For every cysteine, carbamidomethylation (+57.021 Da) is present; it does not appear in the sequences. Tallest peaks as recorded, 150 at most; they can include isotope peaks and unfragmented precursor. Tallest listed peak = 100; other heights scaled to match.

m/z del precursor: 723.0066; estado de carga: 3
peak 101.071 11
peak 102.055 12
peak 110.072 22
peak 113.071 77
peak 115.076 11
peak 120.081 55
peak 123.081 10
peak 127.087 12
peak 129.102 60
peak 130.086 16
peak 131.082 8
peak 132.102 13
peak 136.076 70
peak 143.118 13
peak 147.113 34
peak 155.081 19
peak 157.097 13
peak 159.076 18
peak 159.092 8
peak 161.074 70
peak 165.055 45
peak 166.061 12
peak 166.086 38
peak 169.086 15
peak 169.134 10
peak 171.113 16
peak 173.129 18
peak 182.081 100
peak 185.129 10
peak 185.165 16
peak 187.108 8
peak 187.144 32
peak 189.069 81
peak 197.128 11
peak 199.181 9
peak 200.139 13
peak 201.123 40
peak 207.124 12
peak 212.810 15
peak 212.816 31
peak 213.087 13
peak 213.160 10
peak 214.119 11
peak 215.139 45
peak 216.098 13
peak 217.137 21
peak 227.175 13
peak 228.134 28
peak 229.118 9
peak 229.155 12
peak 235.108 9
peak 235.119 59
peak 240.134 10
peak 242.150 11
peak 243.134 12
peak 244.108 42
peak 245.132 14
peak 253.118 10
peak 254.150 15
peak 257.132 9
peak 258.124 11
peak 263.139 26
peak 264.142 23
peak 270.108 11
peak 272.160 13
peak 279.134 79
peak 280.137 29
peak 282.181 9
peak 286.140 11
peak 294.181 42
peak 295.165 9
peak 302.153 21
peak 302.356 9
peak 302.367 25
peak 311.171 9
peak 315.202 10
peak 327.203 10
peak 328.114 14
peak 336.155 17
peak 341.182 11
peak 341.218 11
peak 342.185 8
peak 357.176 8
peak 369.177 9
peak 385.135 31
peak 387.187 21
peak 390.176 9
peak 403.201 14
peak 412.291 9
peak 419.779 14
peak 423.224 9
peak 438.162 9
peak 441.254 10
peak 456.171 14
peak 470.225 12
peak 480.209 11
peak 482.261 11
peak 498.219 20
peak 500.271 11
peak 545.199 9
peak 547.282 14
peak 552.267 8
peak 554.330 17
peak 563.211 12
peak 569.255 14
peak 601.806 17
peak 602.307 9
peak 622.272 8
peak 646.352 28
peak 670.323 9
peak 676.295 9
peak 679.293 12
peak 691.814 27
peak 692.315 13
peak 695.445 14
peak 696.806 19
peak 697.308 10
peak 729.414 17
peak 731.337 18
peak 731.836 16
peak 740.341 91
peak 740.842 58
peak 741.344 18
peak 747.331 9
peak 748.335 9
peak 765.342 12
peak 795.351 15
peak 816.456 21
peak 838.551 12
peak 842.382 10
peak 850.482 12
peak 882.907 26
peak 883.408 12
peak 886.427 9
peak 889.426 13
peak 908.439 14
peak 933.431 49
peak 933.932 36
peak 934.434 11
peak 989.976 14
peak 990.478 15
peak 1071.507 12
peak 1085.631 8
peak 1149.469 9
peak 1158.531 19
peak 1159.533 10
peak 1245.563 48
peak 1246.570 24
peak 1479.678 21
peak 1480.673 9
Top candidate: GMLTGLDPHSSYLNEEEFK
Posterior probability: 0.99
Explained intensity: 39%
Cleavages seen: 14 of 18
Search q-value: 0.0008
Measured neutral mass: 2165.998 Da
Explained peaks: 740.341 = y12++, 189.069 = b2, 136.076 = Y immonium, 161.074 = a2, 129.102 = y1-H2O, 740.842 = y12++ isotope, 120.081 = F immonium, 933.431 = y16++, 1245.563 = y10, 294.181 = y2, 933.932 = y16++ isotope, 147.113 = y1, 691.814 = y11++, 882.907 = y15++, 1246.570 = y10 isotope, 110.072 = H immonium, 1479.678 = y12, 302.153 = b3, 387.187 = int. TGLD, 1158.531 = y9, 731.337 = y12-H2O++, 741.344 = y12++ 2nd isotope, 731.836 = y12-H2O++ isotope, 130.086 = y1-NH3, 795.351 = y6, 254.150 = int. LTG-H2O, 990.478 = y17++ isotope, 403.201 = b4, 989.976 = y17++, 908.439 = y7, 692.315 = y11++ isotope, 272.160 = int. LTG, 883.408 = y15++ isotope, 102.055 = E immonium, 1071.507 = y8, 934.434 = y16++ 2nd isotope, 286.140 = int. GLD, 1159.533 = y9 isotope, 1480.673 = y12 isotope, 670.323 = b7-H2O, 423.224 = y3, 357.176 = int. LNE, 552.267 = y4

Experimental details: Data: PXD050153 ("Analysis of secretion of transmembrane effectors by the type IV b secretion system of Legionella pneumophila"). Taxon: Legionella pneumophila. The protease here was trypsin. The instrument in this experiment was Q Exactive; ions were fragmented by HCD.